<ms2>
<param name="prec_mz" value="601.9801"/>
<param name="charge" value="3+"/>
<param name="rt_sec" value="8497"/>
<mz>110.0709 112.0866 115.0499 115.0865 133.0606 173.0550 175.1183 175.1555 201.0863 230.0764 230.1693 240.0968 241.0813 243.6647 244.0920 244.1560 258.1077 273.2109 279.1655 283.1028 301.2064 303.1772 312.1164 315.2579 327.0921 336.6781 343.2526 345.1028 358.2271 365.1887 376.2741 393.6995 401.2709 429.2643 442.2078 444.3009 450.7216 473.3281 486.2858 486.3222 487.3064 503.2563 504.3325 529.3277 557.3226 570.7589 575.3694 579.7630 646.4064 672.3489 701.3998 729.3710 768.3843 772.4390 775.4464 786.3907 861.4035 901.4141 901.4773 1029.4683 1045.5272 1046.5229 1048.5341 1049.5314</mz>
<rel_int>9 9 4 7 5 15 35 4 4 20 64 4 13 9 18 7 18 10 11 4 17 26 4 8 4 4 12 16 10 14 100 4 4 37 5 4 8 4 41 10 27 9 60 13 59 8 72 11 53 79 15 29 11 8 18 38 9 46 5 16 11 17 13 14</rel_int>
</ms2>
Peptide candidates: {"[+229.1629]-AGAGADGGDQEAAQK[+229.1629]": 0.99}
Modifications: a TMT 6/10/11-plex tag on the N-terminus and a TMT 6/10/11-plex tag on K15; Share of listed intensity explained: 74%; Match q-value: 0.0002; Source protein: Heterokaryon incompatibility domain-containing protein (CHLRE_05g245500v5, A0A2K3DS71); Protein's organism: Chlamydomonas reinhardtii; Observed mass: 1802.918 Da
Peaks accounted for: 115.0499 -> int(GG), 173.0550 -> int(DG), 201.0863 -> int(EA), 230.0764 -> int(DGG), 230.1693 -> cleaved tag, 240.0968 -> int(QE-H2O), 244.0920 -> int(DQ), 244.1560 -> y2-NH3++, 258.1077 -> int(QE), 273.2109 -> a1, 301.2064 -> b1, 345.1028 -> int(DGGD), 358.2271 -> b2, 376.2741 -> y1, 401.2709 -> a3, 429.2643 -> b3, 486.2858 -> b4, 486.3222 -> y2-H2O, 487.3064 -> y2-NH3, 504.3325 -> y2, 529.3277 -> a5, 557.3226 -> b5, 575.3694 -> y3, 646.4064 -> y4, 672.3489 -> b6, 729.3710 -> b7, 768.3843 -> b8-H2O, 775.4464 -> y5, 786.3907 -> b8, 901.4141 -> b9, 1029.4683 -> b10
Further peaks fit a co-eluting peptide: [+229.1629]-LTQEAEQR/2 at m/z 602.33, with 175.1183 -> y1, 303.1772 -> y2, 444.3009 -> b2, 503.2563 -> y4, 701.3998 -> b4, 772.4390 -> b5, 861.4035 -> y7, 901.4773 -> b6

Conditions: Sample species: Chlamydomonas reinhardtii. Sample details: method: TMT 6-plex, Q Exactive Plus. Digest: trypsin. The fragmentation method was HCD.